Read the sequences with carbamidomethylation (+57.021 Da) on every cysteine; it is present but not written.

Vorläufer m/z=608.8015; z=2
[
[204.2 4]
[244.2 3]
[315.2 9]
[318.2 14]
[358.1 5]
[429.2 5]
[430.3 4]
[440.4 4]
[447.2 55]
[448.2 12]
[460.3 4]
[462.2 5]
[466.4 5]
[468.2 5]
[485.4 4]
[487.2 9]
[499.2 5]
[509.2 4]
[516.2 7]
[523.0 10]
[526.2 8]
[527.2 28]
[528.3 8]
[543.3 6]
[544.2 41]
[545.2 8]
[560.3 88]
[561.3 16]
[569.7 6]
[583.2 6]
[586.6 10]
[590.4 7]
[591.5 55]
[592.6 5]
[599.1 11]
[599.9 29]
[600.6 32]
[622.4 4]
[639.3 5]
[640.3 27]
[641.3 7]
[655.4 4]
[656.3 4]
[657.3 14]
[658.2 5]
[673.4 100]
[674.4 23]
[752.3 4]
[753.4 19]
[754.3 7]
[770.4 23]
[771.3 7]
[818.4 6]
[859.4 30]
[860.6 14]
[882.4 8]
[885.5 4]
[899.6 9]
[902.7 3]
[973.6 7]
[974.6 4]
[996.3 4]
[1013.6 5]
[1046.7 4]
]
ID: GDANWIIENGK
Reliability: 99%
Next best: n/a
Modifications: none
Elemental formula: C53H81N15O18
Theoretical neutral mass: 1215.5884 Da
Mass error: +0.0 ppm
Bond coverage: 8 of 10
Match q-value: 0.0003
Protein: M3 family oligoendopeptidase (HNR31_001020, A0A7V9Z563)
Species: Thermaerobacillus caldiproteolyticus
Stretches of unproven order: G1-D2, G10-K11
Annotated peaks: 204.2 is y2; 318.2 is y3; 447.2 is y4; 560.3 is y5; 673.4 is y6; 859.4 is y7; 973.6 is y8; 487.2 is y8 2+; 523.0 is y9 2+; 244.2 is b3; 358.1 is b4; 544.2 is b5; 657.3 is b6; 770.4 is b7; 1013.6 is b9; 429.2 is y4-H2O; 543.3 is y5-NH3; 655.4 is y6-H2O; 526.2 is b5-H2O; 527.2 is b5-NH3; 639.3 is b6-H2O; 640.3 is b6-NH3; 752.3 is b7-H2O; 753.4 is b7-NH3; 882.4 is b8-NH3; 516.2 is a5; 599.9 is prec-H2O 2+; 448.2 is y4 iso1; 528.3 is b5-NH3 iso1; 545.2 is b5 iso1; 561.3 is y5 iso1; 641.3 is b6-NH3 iso1; 658.2 is b6 iso1; 674.4 is y6 iso1; 754.3 is b7-NH3 iso1; 771.3 is b7 iso1; 860.6 is y7 iso1; 974.6 is y8 iso1

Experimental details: This sample is of Thermaerobacillus caldiproteolyticus origin. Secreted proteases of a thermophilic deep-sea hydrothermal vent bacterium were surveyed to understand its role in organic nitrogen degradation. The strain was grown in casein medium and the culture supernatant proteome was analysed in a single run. Experimental condition: strain: 1A02591; material: culture supernatant (secretome); medium: casein medium (0.3% casein, 0.2% yeast extract, artificial seawater, pH 7.5); time: 12 h growth at 55°C; extract: TCA/acetone precipitated proteins, trypsin digest; genome: JAEILW000000000. Protease for the digest: trypsin. Note that the data were acquired on LTQ Orbitrap Elite with CID fragmentation. The fragment scans are low resolution (about ±0.5 m/z).